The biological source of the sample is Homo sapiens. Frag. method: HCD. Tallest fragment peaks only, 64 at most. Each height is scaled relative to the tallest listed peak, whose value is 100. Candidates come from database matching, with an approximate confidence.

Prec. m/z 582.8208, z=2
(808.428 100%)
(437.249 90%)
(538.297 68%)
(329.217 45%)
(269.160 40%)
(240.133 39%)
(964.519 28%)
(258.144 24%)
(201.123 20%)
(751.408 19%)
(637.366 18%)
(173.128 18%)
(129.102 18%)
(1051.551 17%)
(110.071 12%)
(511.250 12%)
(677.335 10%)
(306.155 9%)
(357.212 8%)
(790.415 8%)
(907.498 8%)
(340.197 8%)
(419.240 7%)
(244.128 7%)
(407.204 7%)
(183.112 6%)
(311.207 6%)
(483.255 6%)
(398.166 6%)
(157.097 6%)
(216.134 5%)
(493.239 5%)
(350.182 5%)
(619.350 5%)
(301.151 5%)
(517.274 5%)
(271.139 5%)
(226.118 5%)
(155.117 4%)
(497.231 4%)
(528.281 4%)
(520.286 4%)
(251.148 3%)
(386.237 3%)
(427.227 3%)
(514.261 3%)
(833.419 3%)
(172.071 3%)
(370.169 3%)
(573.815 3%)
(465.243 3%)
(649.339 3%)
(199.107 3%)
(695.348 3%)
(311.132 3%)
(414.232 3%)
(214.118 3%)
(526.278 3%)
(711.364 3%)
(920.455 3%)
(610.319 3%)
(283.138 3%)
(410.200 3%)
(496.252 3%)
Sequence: LSGVGNVTPAHL
Estimated probability: 0.99
Lower-ranked matches: -
Mods: none
Monoisotopic mass: 1163.6299 Da
Mass error: -2.4 ppm
Share of listed intensity explained: 89%
Backbone bonds with an ion: 11 of 11
From protein: Chymotrypsin-like protease CTRL-1 (CTRL, P40313)
Residues: 163-174
Annotated peaks:
y2 +HL	269.160
y3 +A	340.197
y4 +P	437.249
y5 +T	538.297
y6 +V	637.366
y7 +N	751.408
y8 +G	808.428
y9 +V	907.498
y10 +G	964.519
y11 +S	1051.551
y11++	526.278
b2 +LS	201.123
b3 +G	258.144
b4 +V	357.212
b5 +G	414.232
b6 +N	528.281
b11++	517.274
y2-H2O	251.148
y4-H2O	419.240
y5-H2O	520.286
y6-H2O	619.350
y8-H2O	790.415
b2-H2O	183.112
b3-H2O	240.133
b6-NH3	511.250
b7-NH3	610.319
b8-NH3	711.364
a2	173.128
a4	329.217
a5	386.237
parent-H2O++	573.815
internal GV-CO	129.102
internal GV	157.097
internal GN	172.071
internal TP	199.107
internal NV	214.118
internal SGV-H2O	226.118
internal SGV	244.128
internal VGN	271.139
internal SGVG	301.151
internal PAH	306.155
internal TPAH	407.204
imm(H)	110.071